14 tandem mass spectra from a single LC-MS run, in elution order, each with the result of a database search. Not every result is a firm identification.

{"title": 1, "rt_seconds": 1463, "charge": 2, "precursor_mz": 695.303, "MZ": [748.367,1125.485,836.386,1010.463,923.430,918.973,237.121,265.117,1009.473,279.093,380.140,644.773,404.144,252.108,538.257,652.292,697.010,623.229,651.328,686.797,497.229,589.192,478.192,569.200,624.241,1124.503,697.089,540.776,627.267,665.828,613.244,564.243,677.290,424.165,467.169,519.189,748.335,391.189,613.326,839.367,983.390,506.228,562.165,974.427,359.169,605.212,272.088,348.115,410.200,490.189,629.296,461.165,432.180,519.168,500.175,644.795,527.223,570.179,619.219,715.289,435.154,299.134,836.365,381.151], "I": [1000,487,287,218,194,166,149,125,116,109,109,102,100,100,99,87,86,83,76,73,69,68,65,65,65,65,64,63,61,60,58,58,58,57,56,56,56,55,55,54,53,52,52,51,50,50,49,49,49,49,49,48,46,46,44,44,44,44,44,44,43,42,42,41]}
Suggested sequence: TYDSSSPNFTN(+0.98)R, 90%
Mods: deamidation on N11
Bond coverage: 8 of 11
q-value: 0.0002
Peaks accounted for: 391.189 [y3], 538.257 [y4], 652.292 [y5], 836.386 [y7], 923.430 [y8], 1010.463 [y9], 1125.485 [y10], 644.773 [y11(2+)], 265.117 [b2], 380.140 [b3], 467.169 [b4], 623.229 [b6-H2O], 237.121 [a2], 686.797 [precursor-NH3(2+)], 299.134 [int. SPN], 359.169 [int. PNF], 478.192 [int. NFTN(+0.98)]

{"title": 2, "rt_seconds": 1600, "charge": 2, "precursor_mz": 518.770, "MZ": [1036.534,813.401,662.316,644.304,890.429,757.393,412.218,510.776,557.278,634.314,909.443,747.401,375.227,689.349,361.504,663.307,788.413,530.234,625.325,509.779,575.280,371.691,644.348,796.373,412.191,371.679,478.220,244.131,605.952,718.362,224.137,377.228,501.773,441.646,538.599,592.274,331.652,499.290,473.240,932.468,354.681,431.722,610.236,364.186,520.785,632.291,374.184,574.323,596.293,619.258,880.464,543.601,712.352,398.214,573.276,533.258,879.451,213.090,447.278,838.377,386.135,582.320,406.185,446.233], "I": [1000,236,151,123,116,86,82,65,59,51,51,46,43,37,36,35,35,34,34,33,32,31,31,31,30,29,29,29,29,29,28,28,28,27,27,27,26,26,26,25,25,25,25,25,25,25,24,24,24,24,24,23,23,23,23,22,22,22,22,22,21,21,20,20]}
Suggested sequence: unidentified

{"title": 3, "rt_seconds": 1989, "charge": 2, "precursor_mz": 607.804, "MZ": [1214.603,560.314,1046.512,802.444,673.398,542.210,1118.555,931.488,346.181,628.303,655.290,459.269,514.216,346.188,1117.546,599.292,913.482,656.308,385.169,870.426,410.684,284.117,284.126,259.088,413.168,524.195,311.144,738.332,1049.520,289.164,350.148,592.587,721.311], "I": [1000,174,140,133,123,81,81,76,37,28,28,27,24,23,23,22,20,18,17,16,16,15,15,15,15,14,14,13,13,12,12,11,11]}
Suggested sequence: PADEELTLGNR, 99%
Mods: none
Bond coverage: 9 of 10
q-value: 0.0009
Peaks accounted for: 289.164 [y2], 346.181 [y3], 459.269 [y4], 560.314 [y5], 673.398 [y6], 802.444 [y7], 931.488 [y8], 1046.512 [y9], 1117.546 [y10], 284.126 [b3], 413.168 [b4], 542.210 [b5], 655.290 [b6], 913.482 [y8-H2O], 524.195 [b5-H2O], 738.332 [b7-H2O], 385.169 [a4], 514.216 [a5], 599.292 [precursor-NH3(2+)], 1214.603 [precursor]

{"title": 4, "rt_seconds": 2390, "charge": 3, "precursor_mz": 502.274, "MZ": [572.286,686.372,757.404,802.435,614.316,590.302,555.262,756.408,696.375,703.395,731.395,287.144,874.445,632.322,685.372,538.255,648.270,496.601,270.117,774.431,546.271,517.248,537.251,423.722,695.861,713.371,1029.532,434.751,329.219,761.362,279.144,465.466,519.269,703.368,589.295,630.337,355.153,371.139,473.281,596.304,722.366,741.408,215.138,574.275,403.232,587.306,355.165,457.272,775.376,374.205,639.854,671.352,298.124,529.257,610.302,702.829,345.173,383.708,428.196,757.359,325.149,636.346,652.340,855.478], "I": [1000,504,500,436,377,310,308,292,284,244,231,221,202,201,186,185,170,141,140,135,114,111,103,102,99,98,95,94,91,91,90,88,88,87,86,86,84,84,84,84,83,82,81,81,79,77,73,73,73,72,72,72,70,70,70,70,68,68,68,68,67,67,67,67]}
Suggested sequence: SKLESSVAITT(-18.01)MGAK, 20% or SKLESSVAIT(-18.01)TMGAK, 20%
The doubt is over which residue is modified.
Peaks accounted for (top candidate): 590.302 [y6], 703.368 [y7], 774.431 [y8], 329.219 [b3], 632.322 [b6], 731.395 [b7], 802.435 [b8], 572.286 [y6-H2O], 287.144 [y6-NH3(2+)], 685.372 [y7-H2O], 756.408 [y8-H2O], 757.404 [y8-NH3], 855.478 [y9-H2O], 1029.532 [y11-H2O], 636.346 [y13-H2O(2+)], 614.316 [b6-H2O], 713.371 [b7-H2O], 671.352 [b14-NH3(2+)], 496.601 [precursor-NH3(3+)], 215.138 [int. IT]

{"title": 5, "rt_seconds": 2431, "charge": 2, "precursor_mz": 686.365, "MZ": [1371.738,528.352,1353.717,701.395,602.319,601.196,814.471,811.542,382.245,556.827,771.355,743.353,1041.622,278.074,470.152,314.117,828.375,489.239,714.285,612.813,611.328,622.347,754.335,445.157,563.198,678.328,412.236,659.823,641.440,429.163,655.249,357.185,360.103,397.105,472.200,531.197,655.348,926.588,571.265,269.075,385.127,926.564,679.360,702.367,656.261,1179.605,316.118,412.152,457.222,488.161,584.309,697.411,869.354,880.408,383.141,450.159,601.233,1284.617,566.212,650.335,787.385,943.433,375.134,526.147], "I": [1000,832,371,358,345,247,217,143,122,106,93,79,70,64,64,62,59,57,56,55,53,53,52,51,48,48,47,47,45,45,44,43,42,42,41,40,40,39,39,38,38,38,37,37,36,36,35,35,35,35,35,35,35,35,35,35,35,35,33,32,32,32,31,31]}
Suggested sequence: EMANN(+0.98)GLIPGVKK, 25%
Peaks accounted for: 528.352 [y5], 641.440 [y6], 811.542 [y8], 926.564 [y9], 314.117 [b3-H2O], 601.196 [b6-NH3], 714.285 [b7-NH3], 1371.738 [precursor], 382.245 [int. PGVK]

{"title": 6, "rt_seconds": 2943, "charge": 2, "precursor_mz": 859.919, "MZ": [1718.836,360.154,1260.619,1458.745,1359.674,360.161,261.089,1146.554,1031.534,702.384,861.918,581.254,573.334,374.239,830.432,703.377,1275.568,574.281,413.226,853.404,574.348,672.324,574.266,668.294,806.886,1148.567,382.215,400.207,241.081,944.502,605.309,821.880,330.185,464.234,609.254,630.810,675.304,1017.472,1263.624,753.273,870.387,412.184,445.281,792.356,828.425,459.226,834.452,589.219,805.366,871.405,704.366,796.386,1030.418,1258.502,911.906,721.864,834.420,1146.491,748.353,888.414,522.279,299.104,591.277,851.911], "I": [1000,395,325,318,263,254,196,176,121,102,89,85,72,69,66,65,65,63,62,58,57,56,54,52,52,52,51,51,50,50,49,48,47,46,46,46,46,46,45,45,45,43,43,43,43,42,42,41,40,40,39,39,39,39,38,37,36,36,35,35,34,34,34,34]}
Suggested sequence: MEVVNN(+0.98)SIEEQANLK, 98%
Mods: deamidation on N6
Bond coverage: 11 of 14
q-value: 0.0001
Peaks accounted for: 374.239 [y3], 445.281 [y4], 573.334 [y5], 702.384 [y6], 944.502 [y8], 1031.534 [y9], 1146.554 [y10], 1260.619 [y11], 630.810 [y11(2+)], 1359.674 [y12], 1458.745 [y13], 261.089 [b2], 360.161 [b3], 459.226 [b4], 888.414 [b8], 1017.472 [b9], 1146.491 [b10], 464.234 [y8-NH3(2+)], 870.387 [b8-H2O], 1718.836 [precursor]

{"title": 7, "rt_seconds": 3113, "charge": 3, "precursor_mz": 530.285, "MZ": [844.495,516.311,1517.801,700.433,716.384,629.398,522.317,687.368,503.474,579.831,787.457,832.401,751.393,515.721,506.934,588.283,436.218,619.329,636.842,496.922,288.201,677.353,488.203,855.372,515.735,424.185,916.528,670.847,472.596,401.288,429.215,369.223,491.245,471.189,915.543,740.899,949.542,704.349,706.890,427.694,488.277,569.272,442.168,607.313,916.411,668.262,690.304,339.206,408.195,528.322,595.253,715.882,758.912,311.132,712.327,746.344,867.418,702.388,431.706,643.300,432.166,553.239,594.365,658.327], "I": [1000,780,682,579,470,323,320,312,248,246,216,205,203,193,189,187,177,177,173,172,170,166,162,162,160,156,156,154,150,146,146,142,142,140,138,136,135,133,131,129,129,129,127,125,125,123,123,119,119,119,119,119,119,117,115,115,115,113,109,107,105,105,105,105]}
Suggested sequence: ASGTNDKAGSALN(+0.98)LLR, 99%
Mods: deamidation on N13
Bond coverage: 14 of 15
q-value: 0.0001
Peaks accounted for: 288.201 [y2], 401.288 [y3], 516.311 [y4], 629.398 [y5], 700.433 [y6], 787.457 [y7], 844.495 [y8], 915.543 [y9], 522.317 [y10(2+)], 579.831 [y11(2+)], 636.842 [y12(2+)], 687.368 [y13(2+)], 715.882 [y14(2+)], 1517.801 [y15], 706.890 [y14-H2O(2+)]

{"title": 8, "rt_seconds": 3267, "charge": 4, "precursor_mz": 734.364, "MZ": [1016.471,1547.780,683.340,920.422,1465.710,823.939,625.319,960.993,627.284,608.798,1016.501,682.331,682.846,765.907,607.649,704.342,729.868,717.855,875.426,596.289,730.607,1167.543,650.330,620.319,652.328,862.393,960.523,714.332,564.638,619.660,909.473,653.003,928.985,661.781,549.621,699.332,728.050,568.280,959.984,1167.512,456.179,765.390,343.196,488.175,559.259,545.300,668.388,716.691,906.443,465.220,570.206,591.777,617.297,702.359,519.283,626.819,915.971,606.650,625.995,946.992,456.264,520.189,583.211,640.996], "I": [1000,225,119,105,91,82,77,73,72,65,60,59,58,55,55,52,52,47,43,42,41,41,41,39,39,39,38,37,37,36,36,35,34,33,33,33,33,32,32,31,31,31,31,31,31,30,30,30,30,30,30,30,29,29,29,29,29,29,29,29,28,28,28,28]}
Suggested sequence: YDNKKPEAAAQFALVNGTPGGTSSYGYK, 90%
Mods: none
Bond coverage: 10 of 27
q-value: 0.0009
Cleavage: one end was not made by the enzyme
Peaks accounted for: 617.297 [y5], 862.393 [y8], 1016.471 [y10], 559.259 [y11(2+)], 875.426 [b7], 608.798 [b11(2+)], 682.331 [b12(2+)], 717.855 [b13(2+)], 1547.780 [b14], 823.939 [b15(2+)], 549.621 [b15(3+)], 909.473 [b17(2+)], 606.650 [b17(3+)], 959.984 [b18(2+)], 465.220 [b8-NH3(2+)], 765.390 [b14-H2O(2+)], 729.868 [precursor-H2O(4+)]

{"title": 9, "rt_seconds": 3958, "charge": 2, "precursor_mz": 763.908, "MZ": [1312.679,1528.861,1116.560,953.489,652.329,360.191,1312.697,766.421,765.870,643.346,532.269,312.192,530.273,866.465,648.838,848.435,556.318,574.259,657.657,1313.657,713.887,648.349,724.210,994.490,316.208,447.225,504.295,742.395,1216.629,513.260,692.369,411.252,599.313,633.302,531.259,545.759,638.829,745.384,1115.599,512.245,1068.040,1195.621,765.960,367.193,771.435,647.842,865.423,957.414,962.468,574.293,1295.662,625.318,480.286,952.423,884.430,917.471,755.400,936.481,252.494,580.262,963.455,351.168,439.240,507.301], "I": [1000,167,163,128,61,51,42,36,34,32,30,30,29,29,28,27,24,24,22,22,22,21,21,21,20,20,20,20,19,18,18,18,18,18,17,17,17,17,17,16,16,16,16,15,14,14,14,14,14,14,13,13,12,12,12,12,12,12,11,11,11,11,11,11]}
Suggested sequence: TIPVYSTIN(+0.98)GFVSK, 95%
Mods: deamidation on N9
Bond coverage: 7 of 13
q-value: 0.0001
Peaks accounted for: 480.286 [y4], 652.329 [y6], 866.465 [y8], 953.489 [y9], 1116.560 [y10], 1312.679 [y12], 312.192 [b3], 411.252 [b4], 936.481 [y9-NH3], 599.313 [y11-H2O(2+)], 1295.662 [y12-NH3], 647.842 [y12-H2O(2+)], 556.318 [b5-H2O], 643.346 [b6-H2O], 755.400 [precursor-NH3(2+)], 360.191 [int. PVY], 447.225 [int. PVYS], 648.349 [y12-H2O(2+) M+1]

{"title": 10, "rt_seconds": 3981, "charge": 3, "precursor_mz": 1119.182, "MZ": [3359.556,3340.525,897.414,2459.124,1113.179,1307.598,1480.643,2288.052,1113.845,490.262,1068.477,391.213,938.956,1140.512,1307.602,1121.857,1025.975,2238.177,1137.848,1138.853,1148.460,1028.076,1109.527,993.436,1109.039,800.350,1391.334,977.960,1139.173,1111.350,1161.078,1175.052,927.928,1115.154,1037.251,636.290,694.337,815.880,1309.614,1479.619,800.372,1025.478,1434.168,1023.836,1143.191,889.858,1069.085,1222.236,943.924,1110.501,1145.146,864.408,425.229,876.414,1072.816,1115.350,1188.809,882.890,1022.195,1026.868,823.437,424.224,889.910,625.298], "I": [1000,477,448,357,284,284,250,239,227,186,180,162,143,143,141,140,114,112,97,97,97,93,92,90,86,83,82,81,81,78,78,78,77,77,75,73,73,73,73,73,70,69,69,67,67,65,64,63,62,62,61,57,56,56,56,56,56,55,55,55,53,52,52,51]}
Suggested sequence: LNYVNQNYKDYSQFVGDPAAGNPNN(+0.98)FYGGK, 30% or LNYVNQNYKDYSQFVGDPAAGNPN(+0.98)NFYGGK, 30%
The doubt is over which residue is modified.
Peaks accounted for (top candidate): 424.224 [y4], 800.350 [y7], 897.414 [y8], 1068.477 [y10], 1307.602 [y13], 490.262 [b4], 815.880 [b13(2+)], 938.956 [b15(2+)], 2288.052 [b20], 2459.124 [b22], 1113.179 [precursor-H2O(3+)]

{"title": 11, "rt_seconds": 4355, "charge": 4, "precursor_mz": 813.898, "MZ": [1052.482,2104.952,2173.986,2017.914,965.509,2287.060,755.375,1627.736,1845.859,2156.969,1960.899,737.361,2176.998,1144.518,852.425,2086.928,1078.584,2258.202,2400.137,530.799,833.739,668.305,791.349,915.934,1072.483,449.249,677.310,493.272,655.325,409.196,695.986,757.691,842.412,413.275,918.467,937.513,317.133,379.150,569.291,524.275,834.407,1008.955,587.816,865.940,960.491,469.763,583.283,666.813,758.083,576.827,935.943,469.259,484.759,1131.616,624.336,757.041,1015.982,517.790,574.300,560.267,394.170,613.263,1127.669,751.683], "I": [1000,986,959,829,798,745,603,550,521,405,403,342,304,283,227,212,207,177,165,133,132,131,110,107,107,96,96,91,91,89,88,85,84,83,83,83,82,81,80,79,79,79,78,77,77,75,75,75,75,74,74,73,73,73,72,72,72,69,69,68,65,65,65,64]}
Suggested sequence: SKGFAYTPIIASGNN(+0.98)ANVLHYIENNQQC(+57.02)K, 30% or SKGFAYTPIIASGN(+0.98)NANVLHYIENNQQC(+57.02)K, 25% or SKGFAYTPIIASGNNAN(+0.98)VLHYIENNQQC(+57.02)K, 25%
The doubt is over which residue is modified.
Peaks accounted for (top candidate): 677.310 [y5], 791.349 [y6], 1845.859 [y15], 1008.955 [y17(2+)], 1052.482 [y18(2+)], 1144.518 [y20(2+)], 755.375 [b7], 852.425 [b8], 965.509 [b9], 1078.584 [b10], 960.491 [b19(2+)], 2086.928 [y18-NH3], 2156.969 [y19-H2O], 737.361 [b7-H2O], 834.407 [b8-H2O], 530.799 [b10-H2O(2+)], 1131.616 [b11-H2O], 937.513 [a9]

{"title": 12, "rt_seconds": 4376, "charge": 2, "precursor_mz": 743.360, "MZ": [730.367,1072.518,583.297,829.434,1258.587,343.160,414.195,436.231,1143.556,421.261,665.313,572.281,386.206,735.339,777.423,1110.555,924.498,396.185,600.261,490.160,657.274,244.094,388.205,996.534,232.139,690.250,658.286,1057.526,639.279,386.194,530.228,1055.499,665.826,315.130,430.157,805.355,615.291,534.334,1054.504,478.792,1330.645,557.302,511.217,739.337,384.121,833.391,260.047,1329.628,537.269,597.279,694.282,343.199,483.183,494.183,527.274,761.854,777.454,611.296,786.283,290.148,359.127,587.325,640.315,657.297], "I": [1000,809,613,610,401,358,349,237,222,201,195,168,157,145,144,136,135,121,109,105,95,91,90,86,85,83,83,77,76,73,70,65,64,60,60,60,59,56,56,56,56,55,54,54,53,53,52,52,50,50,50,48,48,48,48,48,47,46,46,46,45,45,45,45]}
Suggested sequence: GVADANQ(+0.98)VFFGFGR, 60% or GVADAN(+0.98)QVFFGFGR, 35%
The doubt is over which residue is modified.
Peaks accounted for (top candidate): 232.139 [y2], 436.231 [y4], 583.297 [y5], 730.367 [y6], 829.434 [y7], 1072.518 [y9], 1143.556 [y10], 572.281 [y10(2+)], 1258.587 [y11], 1329.628 [y12], 665.313 [y12(2+)], 343.160 [b4], 414.195 [b5], 1055.499 [y9-NH3], 396.185 [b5-H2O], 511.217 [b6-NH3], 244.094 [int. NQ(+0.98)], 315.130 [int. ANQ(+0.98)], 430.157 [int. DANQ(+0.98)]

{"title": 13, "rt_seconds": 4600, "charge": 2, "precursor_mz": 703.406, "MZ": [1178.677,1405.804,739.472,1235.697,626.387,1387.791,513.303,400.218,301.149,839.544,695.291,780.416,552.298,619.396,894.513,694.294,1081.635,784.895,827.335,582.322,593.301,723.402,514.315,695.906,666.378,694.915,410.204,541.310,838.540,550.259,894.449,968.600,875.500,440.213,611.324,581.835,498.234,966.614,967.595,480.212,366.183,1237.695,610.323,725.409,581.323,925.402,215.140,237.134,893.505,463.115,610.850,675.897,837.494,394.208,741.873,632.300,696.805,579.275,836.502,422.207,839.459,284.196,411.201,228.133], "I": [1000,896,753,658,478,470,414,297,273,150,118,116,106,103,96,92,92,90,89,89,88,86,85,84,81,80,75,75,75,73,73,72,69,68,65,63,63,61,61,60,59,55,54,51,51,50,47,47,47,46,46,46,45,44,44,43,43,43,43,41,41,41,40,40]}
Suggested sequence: GLGPDQVLILVN(-17.03)GK, 75%
Peaks accounted for: 301.149 [y3], 400.218 [y4], 513.303 [y5], 626.387 [y6], 739.472 [y7], 838.540 [y8], 1081.635 [y10], 541.310 [y10(2+)], 1178.677 [y11], 1235.697 [y12], 228.133 [b3], 440.213 [b5], 780.416 [b8], 893.505 [b9], 581.323 [y11-NH3(2+)], 666.378 [y13-NH3(2+)], 422.207 [b5-H2O], 550.259 [b6-H2O], 875.500 [b9-H2O], 1405.804 [precursor]

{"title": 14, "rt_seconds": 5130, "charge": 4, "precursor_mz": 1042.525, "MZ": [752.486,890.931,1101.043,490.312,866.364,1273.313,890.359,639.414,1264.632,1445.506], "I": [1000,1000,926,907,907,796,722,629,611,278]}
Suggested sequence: IAIIDILSSYC(+57.02)YNILVDTFGDVPYTEALDIDGHPQPK as its M+1 isotope, 45% or IAIIDILSSYC(+57.02)YNILVDTFGDVPYTEALDIDGHPQ(+0.98)PK, 10%
Deamidation and a 13C precursor both add about 1 Da.
Peaks accounted for (top candidate): 639.414 [b6], 752.486 [b7]

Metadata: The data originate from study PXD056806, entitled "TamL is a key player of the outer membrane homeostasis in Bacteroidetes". Sample from Flavobacterium johnsoniae. Experimental condition: medium: CYE medium. Enzyme used for proteolysis: trypsin. The data come from timsTOF Pro.